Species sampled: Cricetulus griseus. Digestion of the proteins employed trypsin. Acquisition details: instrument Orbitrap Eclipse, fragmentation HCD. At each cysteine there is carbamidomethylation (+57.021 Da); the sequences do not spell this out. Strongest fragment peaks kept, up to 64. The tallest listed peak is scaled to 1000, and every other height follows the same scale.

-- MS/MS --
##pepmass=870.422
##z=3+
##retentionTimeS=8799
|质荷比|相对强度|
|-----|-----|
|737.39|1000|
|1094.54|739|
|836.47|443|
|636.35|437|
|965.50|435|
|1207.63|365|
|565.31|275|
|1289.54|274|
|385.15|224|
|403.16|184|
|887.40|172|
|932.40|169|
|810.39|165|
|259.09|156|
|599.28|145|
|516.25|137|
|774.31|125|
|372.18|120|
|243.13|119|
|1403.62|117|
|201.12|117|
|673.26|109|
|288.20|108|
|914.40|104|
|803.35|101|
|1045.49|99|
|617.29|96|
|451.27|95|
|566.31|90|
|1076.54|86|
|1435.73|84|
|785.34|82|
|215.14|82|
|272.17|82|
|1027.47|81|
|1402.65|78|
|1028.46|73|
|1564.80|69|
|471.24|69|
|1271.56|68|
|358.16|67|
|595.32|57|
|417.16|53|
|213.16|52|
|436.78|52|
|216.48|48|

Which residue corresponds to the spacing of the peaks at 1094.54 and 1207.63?
Gap of 113.09 observed, consistent with residue mass 113.08 for leucine or isoleucine (L/I).

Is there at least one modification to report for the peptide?
No.

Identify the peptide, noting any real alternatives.
ESWLTGEEIEDIIEEVTANYIR - 0.99

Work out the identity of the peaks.
288.20 (y_2) | 451.27 (y_3) | 565.31 (y_4) | 636.35 (y_5) | 737.39 (y_6) | 836.47 (y_7) | 965.50 (y_8) | 1094.54 (y_9) | 1207.63 (y_10) | 1435.73 (y_12) | 1564.80 (y_13) | 403.16 (b_3) | 516.25 (b_4) | 617.29 (b_5) | 803.35 (b_7) | 932.40 (b_8) | 1045.49 (b_9) | 1289.54 (b_11) | 1402.65 (b_12) | 1076.54 (y_9-H2O) | 595.32 (y_10-H2O++) | 385.15 (b_3-H2O) | 599.28 (b_5-H2O) | 785.34 (b_7-H2O) | 914.40 (b_8-H2O) | 1027.47 (b_9-H2O) | 1271.56 (b_11-H2O) | 201.12 (internal VT) | 215.14 (internal LT) | 243.13 (internal EI) | 259.09 (internal EE) | 358.16 (internal IED) | 372.18 (internal EEI) | 417.16 (internal TGEE) | 471.24 (internal IEDI)

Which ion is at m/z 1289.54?
The peak at m/z 1289.54 belongs to b_11, i.e. the first 11 residues (ESWLTGEEIED), charge 1+.

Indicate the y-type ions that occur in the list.
y2, y3, y4, y5, y6, y7, y8, y9, y10, y12 and y13.